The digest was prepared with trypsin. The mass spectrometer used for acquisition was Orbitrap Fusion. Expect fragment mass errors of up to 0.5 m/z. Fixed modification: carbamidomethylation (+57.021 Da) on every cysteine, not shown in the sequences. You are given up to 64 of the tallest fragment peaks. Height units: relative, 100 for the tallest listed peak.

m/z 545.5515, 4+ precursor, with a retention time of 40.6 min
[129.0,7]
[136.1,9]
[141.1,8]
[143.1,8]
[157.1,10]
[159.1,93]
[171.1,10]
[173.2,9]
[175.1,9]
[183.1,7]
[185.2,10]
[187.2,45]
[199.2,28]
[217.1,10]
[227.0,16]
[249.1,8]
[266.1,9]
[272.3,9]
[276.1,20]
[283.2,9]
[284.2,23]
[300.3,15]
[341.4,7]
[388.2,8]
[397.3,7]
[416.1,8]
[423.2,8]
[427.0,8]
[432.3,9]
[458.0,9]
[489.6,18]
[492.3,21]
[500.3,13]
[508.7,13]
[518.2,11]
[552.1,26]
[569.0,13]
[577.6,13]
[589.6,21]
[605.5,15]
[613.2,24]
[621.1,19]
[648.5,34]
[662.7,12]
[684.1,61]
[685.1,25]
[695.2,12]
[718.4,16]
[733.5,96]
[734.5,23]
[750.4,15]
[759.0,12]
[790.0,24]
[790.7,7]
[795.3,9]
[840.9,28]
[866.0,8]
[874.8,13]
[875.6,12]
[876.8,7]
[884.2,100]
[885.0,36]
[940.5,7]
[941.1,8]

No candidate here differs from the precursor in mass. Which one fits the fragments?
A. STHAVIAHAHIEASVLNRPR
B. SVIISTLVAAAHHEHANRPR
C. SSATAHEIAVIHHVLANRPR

Which one? B, SVIISTLVAAAHHEHANRPR.

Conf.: firm
Peak assignments: 175.1 y1, 750.4 y6, 648.5 y11^2, 684.1 y12^2, 733.5 y13^2, 489.6 y13^3, 790.0 y14^2, 840.9 y15^2, 884.2 y16^2, 940.5 y17^2, 187.2 b2, 300.3 b3, 500.3 b5, 157.1 y1-H2O, 159.1 a2, 272.3 y2 or a3, 613.2 y5 or y10^2